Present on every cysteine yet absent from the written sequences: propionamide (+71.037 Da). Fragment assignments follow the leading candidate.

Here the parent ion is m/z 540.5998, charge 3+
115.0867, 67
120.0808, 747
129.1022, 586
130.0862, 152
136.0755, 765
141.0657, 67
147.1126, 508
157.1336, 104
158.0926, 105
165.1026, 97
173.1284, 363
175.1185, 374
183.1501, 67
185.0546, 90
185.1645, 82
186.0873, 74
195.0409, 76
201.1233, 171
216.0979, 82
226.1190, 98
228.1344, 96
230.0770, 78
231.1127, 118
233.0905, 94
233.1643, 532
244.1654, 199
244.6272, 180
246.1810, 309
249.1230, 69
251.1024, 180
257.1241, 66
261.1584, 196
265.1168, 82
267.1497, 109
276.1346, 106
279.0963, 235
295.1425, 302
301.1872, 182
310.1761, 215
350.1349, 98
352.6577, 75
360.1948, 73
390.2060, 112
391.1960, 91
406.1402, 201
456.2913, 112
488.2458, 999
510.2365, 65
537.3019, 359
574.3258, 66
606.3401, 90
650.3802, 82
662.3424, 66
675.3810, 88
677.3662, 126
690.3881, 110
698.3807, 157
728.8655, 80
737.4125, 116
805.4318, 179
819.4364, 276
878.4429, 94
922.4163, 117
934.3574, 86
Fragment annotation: immonium Y (136.0755), y1-NH3 (158.0926), y1 (175.1185), y4++ (244.6272), a2 (251.1024), b2 (279.0963), b3 (350.1349), y3 (391.1960), y4 (488.2458), b9++ (510.2365), y12-H2O++ (662.3424), y6 (698.3807), y13++ (728.8655), b8 (922.4163)
Peptide candidates:
#1 YDAIDKDTPIPTDR - 0.99
Mods: none
Molecular formula: C70H110N18O26
Monoisotopic mass: 1618.7839 Da
Precursor mass error: -3.9 ppm
Matched intensity: 29%
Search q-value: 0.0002
Source protein: TBC domain-containing protein kinase-like protein (TBCK, F1MSR5)
Protein's organism: Bos taurus
Precursor neutral mass: 1618.778 Da
Residues whose order the peaks leave open: I4-T8, T12-D13

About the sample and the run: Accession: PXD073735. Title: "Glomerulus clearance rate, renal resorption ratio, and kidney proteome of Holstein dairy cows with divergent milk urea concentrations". The sample was prepared from Bos taurus. Proteolysis: trypsin. The experiment used Q Exactive HF as its mass spectrometer.